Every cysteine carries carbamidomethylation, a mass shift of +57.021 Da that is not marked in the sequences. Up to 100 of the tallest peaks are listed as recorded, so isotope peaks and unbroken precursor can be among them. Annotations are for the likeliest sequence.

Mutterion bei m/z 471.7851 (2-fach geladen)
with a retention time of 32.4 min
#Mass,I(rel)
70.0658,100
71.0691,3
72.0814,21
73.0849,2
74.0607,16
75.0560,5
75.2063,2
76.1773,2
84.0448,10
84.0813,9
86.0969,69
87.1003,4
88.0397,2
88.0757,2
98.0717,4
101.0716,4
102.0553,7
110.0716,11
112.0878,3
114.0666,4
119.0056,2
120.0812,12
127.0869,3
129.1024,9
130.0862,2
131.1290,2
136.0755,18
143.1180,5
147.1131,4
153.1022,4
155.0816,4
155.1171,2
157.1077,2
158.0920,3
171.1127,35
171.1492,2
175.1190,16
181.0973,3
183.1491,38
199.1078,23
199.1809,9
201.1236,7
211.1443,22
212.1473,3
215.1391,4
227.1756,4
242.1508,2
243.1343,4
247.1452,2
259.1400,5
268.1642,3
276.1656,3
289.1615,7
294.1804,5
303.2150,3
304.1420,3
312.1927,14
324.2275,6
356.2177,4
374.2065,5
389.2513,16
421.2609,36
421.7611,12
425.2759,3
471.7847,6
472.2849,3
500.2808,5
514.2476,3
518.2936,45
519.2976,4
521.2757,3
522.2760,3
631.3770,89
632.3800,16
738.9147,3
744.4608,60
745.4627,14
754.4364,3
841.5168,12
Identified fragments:
70.07,imm(P)
71.07,imm(P) isotope
74.06,a1
84.04,imm(E-H2O)
86.10,imm(L/I)
87.10,imm(L/I) isotope
102.06,imm(E)
112.09,imm(R-NH3)
157.11,y1-H2O
158.09,y1-NH3
171.11,a2
175.12,y1
181.10,b2-H2O
183.15,internal PL-CO
199.11,b2
199.18,internal LL-CO
211.14,internal PL
212.15,internal PL isotope
215.14,internal LT
227.18,internal LL
243.13,internal LE
259.14,y2-NH3
276.17,y2
294.18,b3-H2O
312.19,b3
324.23,internal PLL
356.22,internal LLE
389.25,y3
421.26,y7++
421.76,y7++ isotope
425.28,b4
471.78,precursor++
472.28,precursor++ isotope
500.28,y4-H2O
518.29,y4
519.30,y4 isotope
631.38,y5
632.38,y5 isotope
744.46,y6
745.46,y6 isotope
841.52,y7
Plausible peptides:
* TPLLELTR [99%]
Modified residues: none
Theoretical neutral mass: 941.5546 Da
Error: +1.1 ppm
Intensity explained: 80%
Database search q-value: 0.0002
Source protein: Cysteine synthase (cysK, E6MGQ2)
Protein positions: 15-22
Species: Pseudoramibacter alactolyticus
Precursor neutral mass: 941.556 Da
Stretches of unproven order: none

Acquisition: Species in the dataset: Anaerostipes caccae and Pseudoramibacter alactolyticus. Recorded for this sample: material: cells; time: mid-exponential phase. Cleaved with trypsin. Instrument: Q Exactive, HCD.